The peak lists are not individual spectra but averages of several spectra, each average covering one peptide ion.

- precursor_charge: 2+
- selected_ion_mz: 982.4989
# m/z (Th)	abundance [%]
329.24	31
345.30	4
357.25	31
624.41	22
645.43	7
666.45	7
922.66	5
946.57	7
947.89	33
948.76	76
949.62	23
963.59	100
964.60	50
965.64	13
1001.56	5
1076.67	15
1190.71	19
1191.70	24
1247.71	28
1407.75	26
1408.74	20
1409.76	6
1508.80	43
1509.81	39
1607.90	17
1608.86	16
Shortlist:
1. VTGVVTC(cam)GNLPLESSFQR (0.90)
Modified residues: carbamidomethylation on C7 | Formula: C84H138N24O28S | Calculated mass: 1962.9833 Da | Matched intensity: 70% | Residues whose order the peaks leave open: V1-V4, P11-E13, S14-R18
Fragment matches: 329.24 -> a4; 357.25 -> b4; 624.41 -> y5; 946.57 -> y8-NH3; 963.59 -> y8; 964.60 -> y8 13C; 1001.56 -> b10; 1076.67 -> y9; 1190.71 -> y10; 1247.71 -> y11; 1407.75 -> y12; 1408.74 -> y12 13C; 1508.80 -> y13; 1509.81 -> y13 13C; 1607.90 -> y14; 1608.86 -> y14 13C

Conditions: Sample: Zea mays. Fragment ions were generated by HCD. Fragment masses are of low resolution, good to about 0.5 m/z.